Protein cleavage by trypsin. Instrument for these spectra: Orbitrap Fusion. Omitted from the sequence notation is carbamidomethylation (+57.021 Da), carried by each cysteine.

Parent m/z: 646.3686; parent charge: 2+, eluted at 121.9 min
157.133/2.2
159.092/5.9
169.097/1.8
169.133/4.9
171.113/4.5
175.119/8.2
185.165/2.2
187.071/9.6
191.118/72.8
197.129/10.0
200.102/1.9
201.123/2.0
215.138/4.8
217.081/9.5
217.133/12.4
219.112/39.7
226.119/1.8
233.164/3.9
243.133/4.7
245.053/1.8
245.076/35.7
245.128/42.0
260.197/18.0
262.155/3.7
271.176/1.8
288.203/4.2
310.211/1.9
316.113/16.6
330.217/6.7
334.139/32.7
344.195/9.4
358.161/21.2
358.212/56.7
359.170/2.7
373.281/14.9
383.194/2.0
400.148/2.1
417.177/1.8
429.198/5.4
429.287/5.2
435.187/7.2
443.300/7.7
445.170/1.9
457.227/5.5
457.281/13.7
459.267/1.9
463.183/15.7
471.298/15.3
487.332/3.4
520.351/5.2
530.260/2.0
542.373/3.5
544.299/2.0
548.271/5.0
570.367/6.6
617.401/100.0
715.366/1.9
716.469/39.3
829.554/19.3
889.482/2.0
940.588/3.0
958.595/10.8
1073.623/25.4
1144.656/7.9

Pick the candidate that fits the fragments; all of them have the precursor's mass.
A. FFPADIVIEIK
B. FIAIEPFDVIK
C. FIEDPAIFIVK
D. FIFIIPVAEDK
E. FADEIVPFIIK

Select E (FADEIVPFIIK). A count of matched b and y ions gives 2 for A, 2 for B, 2 for C, 1 for D and 12 for E.

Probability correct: 99%
Fragment assignments:
int. VP-CO	169.133
int. AD	187.071
a2	191.118
int. VP	197.129
int. EI-CO	215.138
int. DE-CO	217.081
int. PF-CO	217.133
b2	219.112
int. EI	243.133
int. DE	245.076
int. PF	245.128
y2	260.197
int. IVP	310.211
int. ADE	316.113
b3	334.139
int. VPF	344.195
int. DEI	358.161
int. PFI	358.212
y3	373.281
int. ADEI	429.198
a4	435.187
b4-H2O	445.170
int. DEIV	457.227
int. IVPF	457.281
b4	463.183
int. PFII	471.298
y4	520.351
y5	617.401
y6	716.469
y7	829.554
y8-H2O	940.588
y8	958.595
y9	1073.623
y10	1144.656